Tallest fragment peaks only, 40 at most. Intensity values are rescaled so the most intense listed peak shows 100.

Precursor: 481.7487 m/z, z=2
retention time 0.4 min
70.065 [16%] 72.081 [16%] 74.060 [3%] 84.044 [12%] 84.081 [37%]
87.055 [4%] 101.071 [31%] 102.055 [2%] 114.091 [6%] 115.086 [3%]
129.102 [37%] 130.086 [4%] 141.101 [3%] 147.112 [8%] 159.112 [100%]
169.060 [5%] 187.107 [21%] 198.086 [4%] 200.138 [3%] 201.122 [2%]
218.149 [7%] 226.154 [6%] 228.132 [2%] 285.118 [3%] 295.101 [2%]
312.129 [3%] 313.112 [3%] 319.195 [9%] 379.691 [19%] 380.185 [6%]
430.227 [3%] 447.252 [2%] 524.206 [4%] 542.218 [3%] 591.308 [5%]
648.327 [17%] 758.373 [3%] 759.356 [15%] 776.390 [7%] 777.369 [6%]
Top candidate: SVQGGSQTAK
P(correct): 0.99
Modified residues: none | Chemical formula: C38H67N13O16 | Monoisotopic mass: 961.4829 Da | Intensity explained: 83% | Cleavages seen: 7 of 9 | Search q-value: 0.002 | Protein's organism: Homo sapiens | Precursor neutral mass: 961.483 Da
Fragment matches:
70.065 [16%] [?] 72.081 [16%] [imm(V)] 74.060 [3%] [imm(T)] 84.044 [12%] [imm(Q-NH3)] 84.081 [37%] [imm(K-NH3)]
87.055 [4%] [?] 101.071 [31%] [imm(Q)] 102.055 [2%] [?] 114.091 [6%] [?] 115.086 [3%] [?]
129.102 [37%] [y1-H2O] 130.086 [4%] [y1-NH3] 141.101 [3%] [?] 147.112 [8%] [y1] 159.112 [100%] [a2]
169.060 [5%] [?] 187.107 [21%] [b2] 198.086 [4%] [?] 200.138 [3%] [y2-H2O] 201.122 [2%] [y2-NH3]
218.149 [7%] [y2] 226.154 [6%] [?] 228.132 [2%] [internal VQ] 285.118 [3%] [?] 295.101 [2%] [?]
312.129 [3%] [?] 313.112 [3%] [?] 319.195 [9%] [y3] 379.691 [19%] [y8-H2O 2+] 380.185 [6%] [y8-NH3 2+]
430.227 [3%] [y4-NH3] 447.252 [2%] [y4] 524.206 [4%] [?] 542.218 [3%] [?] 591.308 [5%] [y6]
648.327 [17%] [y7] 758.373 [3%] [y8-H2O] 759.356 [15%] [y8-NH3] 776.390 [7%] [y8] 777.369 [6%] [?]

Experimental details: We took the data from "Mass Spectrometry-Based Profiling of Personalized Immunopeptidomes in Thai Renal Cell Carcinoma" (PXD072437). Origin (species): Homo sapiens. Protease digestion: not performed. MS instrument: Q Exactive HF.